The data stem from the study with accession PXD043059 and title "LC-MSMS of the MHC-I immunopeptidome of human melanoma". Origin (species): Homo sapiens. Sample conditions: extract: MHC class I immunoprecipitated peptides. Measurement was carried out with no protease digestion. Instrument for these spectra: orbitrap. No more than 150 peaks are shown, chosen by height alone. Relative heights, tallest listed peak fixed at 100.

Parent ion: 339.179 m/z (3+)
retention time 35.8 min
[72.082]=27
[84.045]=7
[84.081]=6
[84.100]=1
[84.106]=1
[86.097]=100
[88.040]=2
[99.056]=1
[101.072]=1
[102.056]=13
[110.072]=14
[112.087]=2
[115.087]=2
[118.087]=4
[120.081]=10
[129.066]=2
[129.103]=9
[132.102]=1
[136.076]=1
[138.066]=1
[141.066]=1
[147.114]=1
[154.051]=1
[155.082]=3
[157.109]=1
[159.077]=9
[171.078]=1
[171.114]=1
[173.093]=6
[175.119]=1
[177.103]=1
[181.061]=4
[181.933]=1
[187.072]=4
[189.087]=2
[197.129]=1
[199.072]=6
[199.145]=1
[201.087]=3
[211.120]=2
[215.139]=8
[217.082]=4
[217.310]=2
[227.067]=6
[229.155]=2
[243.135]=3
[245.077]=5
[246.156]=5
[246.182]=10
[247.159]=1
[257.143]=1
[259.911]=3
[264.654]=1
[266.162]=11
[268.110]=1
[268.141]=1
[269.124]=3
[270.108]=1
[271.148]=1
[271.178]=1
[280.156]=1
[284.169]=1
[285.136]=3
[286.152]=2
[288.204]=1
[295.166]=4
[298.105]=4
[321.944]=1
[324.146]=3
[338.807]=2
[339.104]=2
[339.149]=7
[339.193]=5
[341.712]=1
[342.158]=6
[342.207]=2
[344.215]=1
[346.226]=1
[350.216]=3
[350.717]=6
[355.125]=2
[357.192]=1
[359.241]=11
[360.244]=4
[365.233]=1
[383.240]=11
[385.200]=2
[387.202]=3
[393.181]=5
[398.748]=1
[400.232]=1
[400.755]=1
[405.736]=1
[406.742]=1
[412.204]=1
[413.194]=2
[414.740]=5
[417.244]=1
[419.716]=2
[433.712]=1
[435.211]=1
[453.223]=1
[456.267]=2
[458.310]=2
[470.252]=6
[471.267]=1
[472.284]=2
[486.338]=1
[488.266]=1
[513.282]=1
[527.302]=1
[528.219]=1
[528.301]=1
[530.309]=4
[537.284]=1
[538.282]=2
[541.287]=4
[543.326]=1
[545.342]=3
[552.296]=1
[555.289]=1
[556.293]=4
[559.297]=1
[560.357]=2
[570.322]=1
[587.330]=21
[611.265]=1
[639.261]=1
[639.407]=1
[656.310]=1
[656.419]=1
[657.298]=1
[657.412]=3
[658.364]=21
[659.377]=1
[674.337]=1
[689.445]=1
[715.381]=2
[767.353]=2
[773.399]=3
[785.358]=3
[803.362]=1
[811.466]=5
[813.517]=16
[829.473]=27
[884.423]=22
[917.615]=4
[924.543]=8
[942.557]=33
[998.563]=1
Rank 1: IEDAGFHKV (confidence 99%)
PTMs: none
Elemental formula: C46H70N12O14
Calculated monoisotopic mass: 1014.5134 Da
Share of listed intensity explained: 54%
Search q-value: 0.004
Source protein: 2-methoxy-6-polyprenyl-1,4-benzoquinol methylase, mitochondrial (COQ5, Q5HYK3)
Residues: 301-309
Organism: Homo sapiens
Observed mass: 1014.515 Da
Peak labels:
m/z 72.082: V immonium
m/z 84.045: E-H2O immonium
m/z 84.081: K-NH3 immonium
m/z 86.097: L/I immonium
m/z 88.040: D immonium
m/z 101.072: int(AG-CO)
m/z 102.056: E immonium
m/z 110.072: H immonium
m/z 118.087: y1
m/z 120.081: F immonium
m/z 129.066: int(AG)
m/z 159.077: int(DA-CO)
m/z 187.072: int(DA)
m/z 215.139: a2
m/z 217.082: int(ED-CO)
m/z 227.067: int(ED-H2O)
m/z 229.155: y2-NH3
m/z 243.135: b2
m/z 245.077: int(ED)
m/z 246.182: y2
m/z 257.143: y4-NH3^2
m/z 266.162: int(HK)
m/z 285.136: int(FH)
m/z 342.158: int(GFH)
m/z 365.233: y3-H2O
m/z 383.240: y3
m/z 387.202: y7^2
m/z 413.194: int(AGFH)
m/z 470.252: int(GFHK)
m/z 513.282: y4-NH3
m/z 530.309: y4
m/z 587.330: y5
m/z 658.364: y6
m/z 773.399: y7
m/z 884.423: y8-H2O
Likely co-fragmented peptide: AERPTVARI (3+, m/z 338.20): y1 132.102, b2 201.087, y2 288.204, b3 357.192, y3 359.241, y4 458.310, b5 555.289